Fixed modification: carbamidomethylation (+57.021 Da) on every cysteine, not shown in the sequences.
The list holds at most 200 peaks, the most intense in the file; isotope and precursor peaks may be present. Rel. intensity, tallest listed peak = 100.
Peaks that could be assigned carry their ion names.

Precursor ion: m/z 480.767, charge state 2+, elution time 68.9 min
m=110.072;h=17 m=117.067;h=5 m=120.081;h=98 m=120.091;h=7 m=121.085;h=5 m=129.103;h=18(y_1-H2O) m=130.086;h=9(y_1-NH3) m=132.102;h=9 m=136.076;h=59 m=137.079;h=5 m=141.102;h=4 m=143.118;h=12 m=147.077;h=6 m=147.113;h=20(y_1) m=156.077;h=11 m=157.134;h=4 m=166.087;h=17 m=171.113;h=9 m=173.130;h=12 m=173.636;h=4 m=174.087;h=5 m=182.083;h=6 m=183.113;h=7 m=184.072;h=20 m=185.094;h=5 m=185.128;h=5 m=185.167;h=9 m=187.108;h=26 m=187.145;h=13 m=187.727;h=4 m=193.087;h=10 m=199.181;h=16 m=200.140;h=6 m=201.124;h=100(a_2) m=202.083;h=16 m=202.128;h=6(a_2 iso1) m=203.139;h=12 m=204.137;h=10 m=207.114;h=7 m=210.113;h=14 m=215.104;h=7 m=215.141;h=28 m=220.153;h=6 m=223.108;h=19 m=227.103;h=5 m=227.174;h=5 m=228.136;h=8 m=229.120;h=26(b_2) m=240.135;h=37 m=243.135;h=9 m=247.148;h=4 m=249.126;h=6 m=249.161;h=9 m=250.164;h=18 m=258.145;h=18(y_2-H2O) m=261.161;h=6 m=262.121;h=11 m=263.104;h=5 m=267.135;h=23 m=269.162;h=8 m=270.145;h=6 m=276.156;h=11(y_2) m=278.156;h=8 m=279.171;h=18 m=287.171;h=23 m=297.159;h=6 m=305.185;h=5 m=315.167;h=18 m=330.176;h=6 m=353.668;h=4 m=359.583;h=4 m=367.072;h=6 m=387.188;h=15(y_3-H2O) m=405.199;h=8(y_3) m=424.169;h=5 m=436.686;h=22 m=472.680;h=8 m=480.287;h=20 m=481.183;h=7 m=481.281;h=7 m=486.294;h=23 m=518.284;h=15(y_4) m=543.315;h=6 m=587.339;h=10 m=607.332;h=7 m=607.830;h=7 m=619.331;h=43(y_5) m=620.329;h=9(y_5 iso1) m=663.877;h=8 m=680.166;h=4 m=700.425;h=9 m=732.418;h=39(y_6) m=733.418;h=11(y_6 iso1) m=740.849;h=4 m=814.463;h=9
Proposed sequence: DLITIEEK 0.99
Mods: none
Theoretical neutral mass: 959.5175 Da
Explained intensity: 27%
Cleavages seen: 6 of 7
Protein: Complement C3 (c3a.5, A0A8M3ALC4)
Taxon: Danio rerio
Order taken from the database: D1-L2

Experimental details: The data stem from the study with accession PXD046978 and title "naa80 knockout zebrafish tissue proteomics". The sample was obtained from Danio rerio. Sample conditions: material: gut; genotype: wild type. Protease used: trypsin. Fragmentation: HCD; instrument: Orbitrap Exploris 480.